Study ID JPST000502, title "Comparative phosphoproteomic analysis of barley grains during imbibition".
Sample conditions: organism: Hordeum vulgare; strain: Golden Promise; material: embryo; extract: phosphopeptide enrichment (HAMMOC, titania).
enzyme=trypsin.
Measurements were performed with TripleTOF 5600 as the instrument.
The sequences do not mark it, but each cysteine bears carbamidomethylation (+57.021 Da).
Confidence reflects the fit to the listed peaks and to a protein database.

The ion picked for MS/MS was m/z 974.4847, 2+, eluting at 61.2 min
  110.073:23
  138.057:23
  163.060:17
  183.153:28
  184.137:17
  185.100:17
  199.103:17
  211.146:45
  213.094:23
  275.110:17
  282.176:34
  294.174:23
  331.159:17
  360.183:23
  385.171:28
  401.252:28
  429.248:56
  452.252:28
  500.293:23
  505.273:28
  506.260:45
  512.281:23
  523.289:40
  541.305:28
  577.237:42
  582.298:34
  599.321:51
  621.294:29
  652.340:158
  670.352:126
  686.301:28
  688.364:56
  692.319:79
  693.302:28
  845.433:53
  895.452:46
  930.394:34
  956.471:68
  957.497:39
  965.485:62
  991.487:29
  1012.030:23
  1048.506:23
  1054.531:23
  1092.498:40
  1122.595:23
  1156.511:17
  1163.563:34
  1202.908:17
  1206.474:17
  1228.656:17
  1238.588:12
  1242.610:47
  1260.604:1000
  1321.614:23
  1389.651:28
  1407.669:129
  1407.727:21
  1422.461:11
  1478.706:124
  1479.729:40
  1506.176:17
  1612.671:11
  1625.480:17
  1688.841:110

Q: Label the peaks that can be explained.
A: 506.260 [y6], 621.294 [y7 +D], 692.319 [y8 +A], 991.487 [y11 +DLA], 1092.498 [y12 +T], 1163.563 [y13 +A], 1260.604 [y14 +P], 1407.669 [y15 +F], 1478.706 [y16 +A], 1688.841 [y18 +PI], 895.452 [y19^2 +T], 541.305 [b6], 688.364 [b7 +F], 957.497 [b10 +PAT], 1242.610 [y14-H2O], 1389.651 [y15-H2O], 452.252 [b5-H2O], 523.289 [b6-H2O], 670.352 [b7-H2O], 1054.531 [b11-H2O], 965.485 [precursor-H2O^2], 211.146 [int(PI)], 385.171 [int(PATD)], 429.248 [int(PIAF)]

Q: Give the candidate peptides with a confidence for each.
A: {"ASTPIAFPATDLAADSGSAGK": 0.99}

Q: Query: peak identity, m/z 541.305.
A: The identity of the m/z 541.305 peak is b6: the first 6 residues (ASTPIA), charge 1+.

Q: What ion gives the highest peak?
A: Assignment for m/z 1260.604: y14, i.e. the last 14 residues (PATDLAADSGSAGK), charge 1+.

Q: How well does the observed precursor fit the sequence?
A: Computed m/z 974.4865, giving -1.9 ppm error.

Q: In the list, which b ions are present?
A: b6, b7 and b10.